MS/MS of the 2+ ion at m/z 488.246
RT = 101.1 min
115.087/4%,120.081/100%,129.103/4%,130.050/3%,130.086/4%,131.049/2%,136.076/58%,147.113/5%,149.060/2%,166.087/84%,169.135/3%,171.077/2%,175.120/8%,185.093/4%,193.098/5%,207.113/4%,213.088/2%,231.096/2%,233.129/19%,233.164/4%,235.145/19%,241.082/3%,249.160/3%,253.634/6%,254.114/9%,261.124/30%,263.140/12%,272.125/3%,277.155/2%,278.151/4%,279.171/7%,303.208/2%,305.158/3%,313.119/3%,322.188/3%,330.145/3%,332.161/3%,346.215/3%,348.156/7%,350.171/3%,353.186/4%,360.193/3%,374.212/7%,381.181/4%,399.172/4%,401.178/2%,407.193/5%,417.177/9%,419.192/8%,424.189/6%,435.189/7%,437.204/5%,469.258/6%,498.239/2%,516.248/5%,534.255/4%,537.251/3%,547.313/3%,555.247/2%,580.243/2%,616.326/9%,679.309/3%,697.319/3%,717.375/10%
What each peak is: 166.09 -> y1 +F | 279.17 -> y2 +I | 263.14 -> b2 +YV | 350.17 -> b3 +S | 437.20 -> b4 +S | 534.26 -> b5 +P | 697.32 -> b6 +Y | 332.16 -> b3-H2O | 419.19 -> b4-H2O | 516.25 -> b5-H2O | 679.31 -> b6-H2O | 235.15 -> a2 | 185.09 -> internal-SP | 233.13 -> internal-PY-CO | 249.16 -> internal-YI-CO | 254.11 -> internal-SSP-H2O | 261.12 -> internal-PY | 272.13 -> internal-SSP | 277.16 -> internal-YI | 330.15 -> internal-SPY-H2O | 348.16 -> internal-SPY | 435.19 -> internal-SSPY | 120.08 -> Imm-F | 136.08 -> Imm-Y
Proposed peptide: YVSSPYIF
Estimated probability: 98%
Bond coverage: 6 of 7 | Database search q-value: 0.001 | Organism: Bombyx mori | Observed mass: 974.477 Da | Order taken from the database: Y1-V2

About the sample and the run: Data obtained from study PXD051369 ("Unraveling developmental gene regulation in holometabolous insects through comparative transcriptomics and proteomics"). Sample organism: Bombyx mori. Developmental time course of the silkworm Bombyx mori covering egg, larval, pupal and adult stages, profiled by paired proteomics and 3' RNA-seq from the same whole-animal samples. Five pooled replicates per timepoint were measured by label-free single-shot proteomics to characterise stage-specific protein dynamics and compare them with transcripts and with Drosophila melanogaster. Sample details: material: whole animal; time: pupa, day 3 post-pupation; stage: pupa. Peptides were produced with trypsin as the protease. Fragmentation: HCD; instrument: Orbitrap Exploris 480.